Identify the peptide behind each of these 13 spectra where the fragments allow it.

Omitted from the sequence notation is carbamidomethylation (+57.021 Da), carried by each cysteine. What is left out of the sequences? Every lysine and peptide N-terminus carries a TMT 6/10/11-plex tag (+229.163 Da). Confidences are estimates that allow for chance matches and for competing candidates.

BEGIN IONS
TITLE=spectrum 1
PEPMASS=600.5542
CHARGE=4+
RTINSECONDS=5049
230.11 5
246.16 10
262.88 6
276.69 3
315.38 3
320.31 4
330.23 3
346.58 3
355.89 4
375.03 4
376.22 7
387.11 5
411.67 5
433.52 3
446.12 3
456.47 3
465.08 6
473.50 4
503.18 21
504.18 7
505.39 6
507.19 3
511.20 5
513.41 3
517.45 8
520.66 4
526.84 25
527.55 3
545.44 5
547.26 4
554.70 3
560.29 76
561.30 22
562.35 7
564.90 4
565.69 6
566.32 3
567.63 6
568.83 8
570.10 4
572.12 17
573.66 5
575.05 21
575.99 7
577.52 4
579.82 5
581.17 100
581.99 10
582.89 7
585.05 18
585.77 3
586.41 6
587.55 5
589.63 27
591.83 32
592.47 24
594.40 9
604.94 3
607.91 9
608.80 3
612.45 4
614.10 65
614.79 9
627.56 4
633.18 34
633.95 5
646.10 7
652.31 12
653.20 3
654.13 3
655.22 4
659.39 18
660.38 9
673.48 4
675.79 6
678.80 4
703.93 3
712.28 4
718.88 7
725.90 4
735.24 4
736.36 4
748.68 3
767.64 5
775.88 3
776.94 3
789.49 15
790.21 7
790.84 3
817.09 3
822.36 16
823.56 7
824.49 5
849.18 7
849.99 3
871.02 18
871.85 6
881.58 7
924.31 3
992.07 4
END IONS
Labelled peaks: no ion series assigned
Interpretation: no peptide assigned

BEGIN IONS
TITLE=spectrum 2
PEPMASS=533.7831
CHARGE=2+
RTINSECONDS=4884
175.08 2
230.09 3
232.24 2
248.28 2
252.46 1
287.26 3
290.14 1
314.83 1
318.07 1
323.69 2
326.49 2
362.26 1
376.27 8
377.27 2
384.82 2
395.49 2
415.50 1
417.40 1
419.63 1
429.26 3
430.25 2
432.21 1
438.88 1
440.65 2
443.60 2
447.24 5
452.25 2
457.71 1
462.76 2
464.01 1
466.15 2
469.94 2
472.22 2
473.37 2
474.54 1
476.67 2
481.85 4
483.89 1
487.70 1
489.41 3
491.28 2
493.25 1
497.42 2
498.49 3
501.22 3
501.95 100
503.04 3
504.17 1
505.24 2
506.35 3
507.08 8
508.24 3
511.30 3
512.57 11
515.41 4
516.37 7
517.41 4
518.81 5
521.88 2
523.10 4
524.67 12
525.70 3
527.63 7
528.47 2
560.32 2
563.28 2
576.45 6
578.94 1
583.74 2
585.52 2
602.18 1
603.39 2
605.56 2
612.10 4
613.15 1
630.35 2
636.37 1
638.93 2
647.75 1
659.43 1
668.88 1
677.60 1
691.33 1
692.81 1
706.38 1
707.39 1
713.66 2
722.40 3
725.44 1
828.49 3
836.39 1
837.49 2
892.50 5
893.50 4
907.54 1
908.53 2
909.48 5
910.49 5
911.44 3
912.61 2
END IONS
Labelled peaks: no ion series assigned
Interpretation: none found

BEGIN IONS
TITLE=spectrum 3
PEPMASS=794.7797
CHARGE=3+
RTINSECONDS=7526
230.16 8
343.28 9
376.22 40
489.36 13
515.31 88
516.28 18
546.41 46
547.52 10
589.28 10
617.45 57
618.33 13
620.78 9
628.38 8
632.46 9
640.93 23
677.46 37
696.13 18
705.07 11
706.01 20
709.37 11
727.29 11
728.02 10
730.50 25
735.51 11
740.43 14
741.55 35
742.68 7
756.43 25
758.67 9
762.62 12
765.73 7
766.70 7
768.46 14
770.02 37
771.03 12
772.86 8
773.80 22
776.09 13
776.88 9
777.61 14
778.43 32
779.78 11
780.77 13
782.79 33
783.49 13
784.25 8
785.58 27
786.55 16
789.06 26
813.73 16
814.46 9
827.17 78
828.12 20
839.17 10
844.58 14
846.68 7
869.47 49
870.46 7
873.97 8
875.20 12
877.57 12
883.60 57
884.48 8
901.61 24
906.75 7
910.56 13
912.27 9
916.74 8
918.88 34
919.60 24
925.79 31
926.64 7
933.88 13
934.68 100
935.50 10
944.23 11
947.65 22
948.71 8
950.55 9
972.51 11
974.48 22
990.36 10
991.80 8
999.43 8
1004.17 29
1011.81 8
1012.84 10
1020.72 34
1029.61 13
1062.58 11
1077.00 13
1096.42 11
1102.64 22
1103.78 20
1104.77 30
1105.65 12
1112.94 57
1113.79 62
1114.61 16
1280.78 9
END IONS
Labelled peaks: no ion series assigned
Interpretation: none found

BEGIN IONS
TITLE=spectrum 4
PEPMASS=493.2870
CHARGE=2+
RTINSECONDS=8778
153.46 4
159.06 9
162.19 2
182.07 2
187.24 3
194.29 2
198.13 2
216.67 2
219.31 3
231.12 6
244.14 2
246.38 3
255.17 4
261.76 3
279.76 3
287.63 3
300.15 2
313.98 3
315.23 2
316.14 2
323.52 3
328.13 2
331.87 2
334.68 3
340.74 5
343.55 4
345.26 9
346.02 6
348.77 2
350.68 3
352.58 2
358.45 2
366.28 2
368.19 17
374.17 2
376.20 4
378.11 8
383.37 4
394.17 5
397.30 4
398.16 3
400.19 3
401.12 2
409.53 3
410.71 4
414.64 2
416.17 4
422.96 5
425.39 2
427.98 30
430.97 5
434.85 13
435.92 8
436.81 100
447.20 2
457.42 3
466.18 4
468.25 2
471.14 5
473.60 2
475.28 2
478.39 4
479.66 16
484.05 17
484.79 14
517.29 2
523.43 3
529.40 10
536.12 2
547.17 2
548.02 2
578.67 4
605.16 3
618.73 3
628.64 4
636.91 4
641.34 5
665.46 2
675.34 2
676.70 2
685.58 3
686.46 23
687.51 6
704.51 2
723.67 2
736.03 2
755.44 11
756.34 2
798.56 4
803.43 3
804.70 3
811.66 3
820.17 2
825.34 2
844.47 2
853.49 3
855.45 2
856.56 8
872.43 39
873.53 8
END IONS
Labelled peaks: no ion series assigned
Interpretation: unknown

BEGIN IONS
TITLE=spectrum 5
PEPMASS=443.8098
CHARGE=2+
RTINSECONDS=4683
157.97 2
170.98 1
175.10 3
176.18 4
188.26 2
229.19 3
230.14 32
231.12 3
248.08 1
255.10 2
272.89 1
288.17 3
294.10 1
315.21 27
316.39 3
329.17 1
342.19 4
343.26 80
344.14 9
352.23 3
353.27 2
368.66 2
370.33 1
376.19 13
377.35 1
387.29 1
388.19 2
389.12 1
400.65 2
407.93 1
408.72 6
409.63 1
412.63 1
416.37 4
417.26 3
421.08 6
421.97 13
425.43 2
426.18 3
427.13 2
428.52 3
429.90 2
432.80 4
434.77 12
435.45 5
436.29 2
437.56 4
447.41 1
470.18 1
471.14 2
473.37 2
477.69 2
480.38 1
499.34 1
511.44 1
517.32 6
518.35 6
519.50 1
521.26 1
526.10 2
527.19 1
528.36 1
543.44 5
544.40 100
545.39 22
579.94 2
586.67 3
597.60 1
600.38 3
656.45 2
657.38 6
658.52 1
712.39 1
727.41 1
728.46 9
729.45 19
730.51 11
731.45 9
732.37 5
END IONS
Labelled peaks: no ion series assigned
Interpretation: unknown

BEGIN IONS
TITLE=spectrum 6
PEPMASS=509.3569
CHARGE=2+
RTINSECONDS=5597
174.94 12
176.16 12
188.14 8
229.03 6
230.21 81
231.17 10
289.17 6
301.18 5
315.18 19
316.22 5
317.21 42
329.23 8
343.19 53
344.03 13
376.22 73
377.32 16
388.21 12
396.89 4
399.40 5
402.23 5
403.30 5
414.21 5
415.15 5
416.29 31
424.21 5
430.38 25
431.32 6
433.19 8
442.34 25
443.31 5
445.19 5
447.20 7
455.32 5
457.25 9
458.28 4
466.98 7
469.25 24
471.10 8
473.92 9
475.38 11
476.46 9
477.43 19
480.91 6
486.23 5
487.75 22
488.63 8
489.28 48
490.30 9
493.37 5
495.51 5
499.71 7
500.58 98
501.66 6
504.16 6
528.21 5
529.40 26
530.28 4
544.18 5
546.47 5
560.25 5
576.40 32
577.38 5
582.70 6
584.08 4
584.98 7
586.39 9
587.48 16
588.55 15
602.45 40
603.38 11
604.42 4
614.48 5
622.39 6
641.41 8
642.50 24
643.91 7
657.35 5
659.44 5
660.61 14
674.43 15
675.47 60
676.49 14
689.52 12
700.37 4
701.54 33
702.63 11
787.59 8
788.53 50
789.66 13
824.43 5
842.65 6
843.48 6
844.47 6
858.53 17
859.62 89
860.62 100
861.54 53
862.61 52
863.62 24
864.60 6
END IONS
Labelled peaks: no ion series assigned
Interpretation: no confident match

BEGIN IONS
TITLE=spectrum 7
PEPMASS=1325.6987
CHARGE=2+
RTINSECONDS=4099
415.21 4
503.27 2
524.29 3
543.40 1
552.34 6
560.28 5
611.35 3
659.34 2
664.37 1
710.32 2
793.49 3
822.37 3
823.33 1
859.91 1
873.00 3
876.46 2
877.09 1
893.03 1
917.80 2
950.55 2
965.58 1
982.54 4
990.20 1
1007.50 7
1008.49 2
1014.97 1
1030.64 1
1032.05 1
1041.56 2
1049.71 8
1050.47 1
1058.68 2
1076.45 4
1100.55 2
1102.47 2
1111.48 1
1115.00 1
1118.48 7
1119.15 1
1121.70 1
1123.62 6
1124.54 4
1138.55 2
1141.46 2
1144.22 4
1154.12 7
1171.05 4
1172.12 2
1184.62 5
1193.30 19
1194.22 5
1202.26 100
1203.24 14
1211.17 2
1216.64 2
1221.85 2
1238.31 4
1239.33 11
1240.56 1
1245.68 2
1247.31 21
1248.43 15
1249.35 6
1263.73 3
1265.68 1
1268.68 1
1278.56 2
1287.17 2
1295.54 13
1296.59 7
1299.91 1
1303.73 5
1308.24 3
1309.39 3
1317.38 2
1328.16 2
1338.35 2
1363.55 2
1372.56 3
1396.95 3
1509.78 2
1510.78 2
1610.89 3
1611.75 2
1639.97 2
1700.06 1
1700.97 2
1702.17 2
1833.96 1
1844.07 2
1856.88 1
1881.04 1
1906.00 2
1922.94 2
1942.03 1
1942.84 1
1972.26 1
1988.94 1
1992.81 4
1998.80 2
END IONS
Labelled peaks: no ion series assigned
Interpretation: not identified

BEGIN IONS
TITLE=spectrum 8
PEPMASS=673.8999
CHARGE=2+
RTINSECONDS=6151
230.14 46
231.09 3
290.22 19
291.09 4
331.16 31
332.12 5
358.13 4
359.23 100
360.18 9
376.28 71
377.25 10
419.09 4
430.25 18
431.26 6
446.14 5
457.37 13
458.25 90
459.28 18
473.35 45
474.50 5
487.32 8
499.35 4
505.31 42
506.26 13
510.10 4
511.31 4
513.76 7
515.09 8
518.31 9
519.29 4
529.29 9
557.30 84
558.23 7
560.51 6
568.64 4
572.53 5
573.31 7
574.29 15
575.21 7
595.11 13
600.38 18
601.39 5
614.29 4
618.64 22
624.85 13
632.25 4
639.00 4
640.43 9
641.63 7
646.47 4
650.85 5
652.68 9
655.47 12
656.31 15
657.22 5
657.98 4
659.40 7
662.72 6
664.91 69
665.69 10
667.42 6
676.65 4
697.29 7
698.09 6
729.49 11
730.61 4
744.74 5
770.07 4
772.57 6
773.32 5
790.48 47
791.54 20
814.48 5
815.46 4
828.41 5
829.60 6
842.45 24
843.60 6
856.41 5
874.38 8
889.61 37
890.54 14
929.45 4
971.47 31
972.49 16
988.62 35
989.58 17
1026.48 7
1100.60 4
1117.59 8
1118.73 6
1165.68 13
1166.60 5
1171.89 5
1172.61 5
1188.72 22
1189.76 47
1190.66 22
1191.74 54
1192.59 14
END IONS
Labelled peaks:
* 376.28 = y_1
* 505.31 = y_2
* 790.48 = y_5
* 889.61 = y_6
* 988.62 = y_7
* 359.23 = b_1
* 458.25 = b_2
* 557.30 = b_3
* 729.49 = b_5
* 842.45 = b_6
* 971.47 = b_7
* 487.32 = y_2-H2O
* 600.38 = y_3-H2O
* 331.16 = a_1
* 430.25 = a_2
* 529.29 = a_3
* 814.48 = a_6
* 664.91 = p-H2O++
* 360.18 = b_1 iso1
* 377.25 = y_1 iso1
* 459.28 = b_2 iso1
* 506.26 = y_2 iso1
* 558.23 = b_3 iso1
* 730.61 = b_5 iso1
* 791.54 = y_5 iso1
* 843.60 = b_6 iso1
* 890.54 = y_6 iso1
* 972.49 = b_7 iso1
* 989.58 = y_7 iso1
Interpretation: EVVDGLEK (moderate)

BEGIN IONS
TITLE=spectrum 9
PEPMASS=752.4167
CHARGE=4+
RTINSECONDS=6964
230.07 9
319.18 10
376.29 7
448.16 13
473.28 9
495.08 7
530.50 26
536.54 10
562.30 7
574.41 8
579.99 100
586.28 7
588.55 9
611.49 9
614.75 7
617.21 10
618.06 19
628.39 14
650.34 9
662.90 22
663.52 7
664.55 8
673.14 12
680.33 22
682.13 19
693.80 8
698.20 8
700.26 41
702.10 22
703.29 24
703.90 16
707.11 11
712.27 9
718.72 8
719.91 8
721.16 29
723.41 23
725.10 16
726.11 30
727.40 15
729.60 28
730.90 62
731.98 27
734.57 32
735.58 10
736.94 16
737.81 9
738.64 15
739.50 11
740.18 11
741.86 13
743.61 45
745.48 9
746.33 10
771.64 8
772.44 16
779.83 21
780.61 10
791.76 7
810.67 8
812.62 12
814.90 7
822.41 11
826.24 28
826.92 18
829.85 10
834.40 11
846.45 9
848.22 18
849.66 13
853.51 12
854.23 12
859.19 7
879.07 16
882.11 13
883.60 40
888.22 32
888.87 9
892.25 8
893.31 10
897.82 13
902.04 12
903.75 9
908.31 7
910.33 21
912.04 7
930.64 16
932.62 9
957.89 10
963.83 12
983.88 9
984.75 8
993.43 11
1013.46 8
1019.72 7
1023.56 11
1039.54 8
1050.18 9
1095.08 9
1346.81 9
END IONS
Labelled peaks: no ion series assigned
Interpretation: no reliable match

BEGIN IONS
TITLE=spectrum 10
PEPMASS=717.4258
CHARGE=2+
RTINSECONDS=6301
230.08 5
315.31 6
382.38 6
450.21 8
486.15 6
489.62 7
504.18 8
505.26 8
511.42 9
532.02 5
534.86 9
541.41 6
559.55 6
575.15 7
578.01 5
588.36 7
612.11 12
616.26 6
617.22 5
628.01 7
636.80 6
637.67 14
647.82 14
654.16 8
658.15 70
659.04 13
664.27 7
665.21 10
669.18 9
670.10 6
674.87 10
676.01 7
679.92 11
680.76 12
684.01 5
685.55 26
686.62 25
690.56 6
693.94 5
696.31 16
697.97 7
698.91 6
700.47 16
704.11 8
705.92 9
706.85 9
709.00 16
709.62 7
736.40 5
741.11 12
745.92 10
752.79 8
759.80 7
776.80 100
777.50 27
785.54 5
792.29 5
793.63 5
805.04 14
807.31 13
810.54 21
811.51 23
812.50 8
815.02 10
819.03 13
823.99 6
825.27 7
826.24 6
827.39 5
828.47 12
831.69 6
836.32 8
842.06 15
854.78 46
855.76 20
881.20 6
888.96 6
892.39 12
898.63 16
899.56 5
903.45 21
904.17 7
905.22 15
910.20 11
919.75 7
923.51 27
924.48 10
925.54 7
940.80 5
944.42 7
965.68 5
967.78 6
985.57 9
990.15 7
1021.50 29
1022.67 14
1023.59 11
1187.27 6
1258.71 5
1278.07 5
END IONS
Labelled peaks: no ion series assigned
Interpretation: no confident match

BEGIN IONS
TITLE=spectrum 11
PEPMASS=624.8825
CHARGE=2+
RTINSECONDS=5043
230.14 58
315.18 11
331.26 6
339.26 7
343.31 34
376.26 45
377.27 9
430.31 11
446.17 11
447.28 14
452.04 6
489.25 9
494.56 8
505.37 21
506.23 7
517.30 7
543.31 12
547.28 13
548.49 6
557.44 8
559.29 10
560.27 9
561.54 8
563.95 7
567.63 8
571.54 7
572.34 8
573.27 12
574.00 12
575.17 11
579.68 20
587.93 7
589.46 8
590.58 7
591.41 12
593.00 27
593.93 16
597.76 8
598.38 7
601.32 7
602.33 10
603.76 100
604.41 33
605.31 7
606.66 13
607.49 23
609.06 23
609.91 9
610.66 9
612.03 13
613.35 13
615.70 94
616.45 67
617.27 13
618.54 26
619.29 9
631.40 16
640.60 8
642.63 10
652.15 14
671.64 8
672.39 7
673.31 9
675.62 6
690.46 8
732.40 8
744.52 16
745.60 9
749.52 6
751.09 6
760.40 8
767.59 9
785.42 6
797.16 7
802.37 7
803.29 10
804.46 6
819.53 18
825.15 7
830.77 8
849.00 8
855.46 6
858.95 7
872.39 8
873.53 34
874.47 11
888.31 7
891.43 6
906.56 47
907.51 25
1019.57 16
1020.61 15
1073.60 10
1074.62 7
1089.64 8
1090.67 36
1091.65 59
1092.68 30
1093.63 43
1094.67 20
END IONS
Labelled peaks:
* 376.26 = y_1
* 505.37 = y_2
* 618.54 = y_3
* 732.40 = y_4
* 819.53 = y_5
* 906.56 = y_6
* 343.31 = b_1
* 430.31 = b_2
* 517.30 = b_3
* 631.40 = b_4
* 744.52 = b_5
* 873.53 = b_6
* 613.35 = b_4-H2O
* 855.46 = b_6-H2O
* 615.70 = p-H2O++
* 377.27 = y_1 iso1
* 506.23 = y_2 iso1
* 745.60 = b_5 iso1
* 874.47 = b_6 iso1
* 907.51 = y_6 iso1
Interpretation: ISSNLEK (moderate) / LSSNIEK (very weak)

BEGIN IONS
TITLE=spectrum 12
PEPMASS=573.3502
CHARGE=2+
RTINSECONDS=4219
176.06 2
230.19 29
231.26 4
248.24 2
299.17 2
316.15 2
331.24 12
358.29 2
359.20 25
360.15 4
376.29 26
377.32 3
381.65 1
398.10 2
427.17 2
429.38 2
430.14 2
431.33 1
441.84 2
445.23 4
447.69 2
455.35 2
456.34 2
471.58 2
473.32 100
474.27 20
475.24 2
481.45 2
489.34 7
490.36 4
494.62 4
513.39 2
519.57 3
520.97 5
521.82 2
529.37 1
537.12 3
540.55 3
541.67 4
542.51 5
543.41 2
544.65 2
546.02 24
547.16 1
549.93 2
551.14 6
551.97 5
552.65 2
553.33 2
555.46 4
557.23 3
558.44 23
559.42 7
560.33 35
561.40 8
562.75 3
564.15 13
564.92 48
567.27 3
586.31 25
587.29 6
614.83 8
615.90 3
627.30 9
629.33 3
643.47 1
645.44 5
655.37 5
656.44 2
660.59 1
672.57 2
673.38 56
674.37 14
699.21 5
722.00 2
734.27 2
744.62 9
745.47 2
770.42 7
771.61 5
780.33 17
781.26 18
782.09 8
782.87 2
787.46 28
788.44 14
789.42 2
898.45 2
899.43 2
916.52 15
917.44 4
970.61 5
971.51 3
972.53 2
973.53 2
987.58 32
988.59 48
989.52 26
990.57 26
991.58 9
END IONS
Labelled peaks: no ion series assigned
Interpretation: unknown

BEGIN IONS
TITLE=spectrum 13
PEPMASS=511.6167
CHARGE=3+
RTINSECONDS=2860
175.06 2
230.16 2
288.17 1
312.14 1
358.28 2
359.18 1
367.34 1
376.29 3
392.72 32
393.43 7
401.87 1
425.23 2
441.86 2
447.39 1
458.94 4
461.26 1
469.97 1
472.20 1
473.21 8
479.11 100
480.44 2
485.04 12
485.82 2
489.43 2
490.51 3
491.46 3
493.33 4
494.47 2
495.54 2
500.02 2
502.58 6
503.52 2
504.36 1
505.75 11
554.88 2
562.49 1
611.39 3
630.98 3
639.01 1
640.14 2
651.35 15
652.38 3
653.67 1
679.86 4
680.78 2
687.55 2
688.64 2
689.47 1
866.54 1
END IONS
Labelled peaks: no ion series assigned
Interpretation: not identified

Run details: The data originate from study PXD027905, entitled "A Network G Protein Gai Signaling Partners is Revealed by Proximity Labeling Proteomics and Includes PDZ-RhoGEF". The specimen is from Homo sapiens. The proteins had been digested by trypsin. Instrument: Orbitrap Fusion, CID. MS2 resolution: low (0.5 m/z tolerance).